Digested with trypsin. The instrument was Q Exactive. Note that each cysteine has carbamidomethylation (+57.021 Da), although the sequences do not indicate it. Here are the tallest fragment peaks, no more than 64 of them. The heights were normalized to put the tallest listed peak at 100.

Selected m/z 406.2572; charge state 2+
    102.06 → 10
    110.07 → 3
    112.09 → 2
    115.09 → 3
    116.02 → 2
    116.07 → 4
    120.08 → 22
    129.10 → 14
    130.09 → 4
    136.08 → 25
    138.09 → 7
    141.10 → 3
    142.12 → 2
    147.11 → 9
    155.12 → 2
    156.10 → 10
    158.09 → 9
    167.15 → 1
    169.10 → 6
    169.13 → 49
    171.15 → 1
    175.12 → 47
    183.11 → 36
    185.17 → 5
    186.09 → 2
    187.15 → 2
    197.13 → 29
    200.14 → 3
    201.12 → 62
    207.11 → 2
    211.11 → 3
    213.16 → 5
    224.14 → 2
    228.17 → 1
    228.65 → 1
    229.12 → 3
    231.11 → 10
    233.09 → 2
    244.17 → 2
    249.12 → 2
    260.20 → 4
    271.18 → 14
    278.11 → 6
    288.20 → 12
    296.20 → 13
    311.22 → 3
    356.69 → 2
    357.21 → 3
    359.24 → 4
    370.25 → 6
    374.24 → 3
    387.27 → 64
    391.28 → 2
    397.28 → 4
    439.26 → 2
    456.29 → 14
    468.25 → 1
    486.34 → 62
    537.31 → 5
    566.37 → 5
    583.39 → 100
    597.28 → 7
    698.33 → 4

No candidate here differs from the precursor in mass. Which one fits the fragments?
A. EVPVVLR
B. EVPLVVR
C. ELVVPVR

Option A: EVPVVLR.

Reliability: secure, 98%
What each peak is:
* 102.06 = a1
* 112.09 = immonium R-17
* 158.09 = y1-17
* 169.13 = VP-28 internal
* 175.12 = y1
* 185.17 = VL-28 internal
* 197.13 = VP internal
* 201.12 = a2
* 211.11 = b2-18
* 213.16 = VL internal
* 229.12 = b2
* 271.18 = y2-17
* 288.20 = y2
* 296.20 = VPV internal
* 370.25 = y3-17
* 387.27 = y3
* 486.34 = y4
* 566.37 = y5-17
* 583.39 = y5